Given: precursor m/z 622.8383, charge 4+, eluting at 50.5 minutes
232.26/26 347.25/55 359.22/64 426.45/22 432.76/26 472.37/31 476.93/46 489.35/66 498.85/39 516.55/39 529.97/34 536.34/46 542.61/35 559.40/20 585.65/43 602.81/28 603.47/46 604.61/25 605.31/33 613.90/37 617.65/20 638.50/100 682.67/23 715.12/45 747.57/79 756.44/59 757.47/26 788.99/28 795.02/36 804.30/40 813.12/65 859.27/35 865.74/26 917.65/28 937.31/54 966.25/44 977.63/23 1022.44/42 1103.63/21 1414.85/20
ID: ALNHLDTVLPAGSHVVFTGLVDGR (prob. 90%)
Modifications: none
Calculated mass: 2487.3234 Da
Share of listed intensity explained: 40%
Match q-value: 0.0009
Source protein: Acyloxyacyl hydrolase (ACA1_253120, L8HD62)
Position in protein: 421-444
Organism: Acanthamoeba castellanii
Precursor neutral mass: 2487.324 Da
Marked peaks: 232.26 y2 | 347.25 y3 | 559.40 y5 | 359.22 y7++ | 1414.85 y14 | 472.37 y14+++ | 756.44 y15++ | 977.63 b9 | 489.35 b9++ | 937.31 b18++ | 1022.44 b20++ | 715.12 b21+++ | 432.76 b8++ or y8++ | 542.61 y16+++ or b16+++ | 813.12 y16++ or b16++

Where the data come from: Sample from Acanthamoeba castellanii. Experimental condition: strain: ATCC 30010; material: extracellular vesicles from culture supernatant; medium: PYG medium (proteose peptone yeast extract glucose); extract: exosome-like vesicle protein, trypsin digest, desalted. Peptides were produced with trypsin as the protease. Fragmentation was carried out by CID, with LTQ Orbitrap as the instrument. Fragment m/z values are accurate only to about 0.5.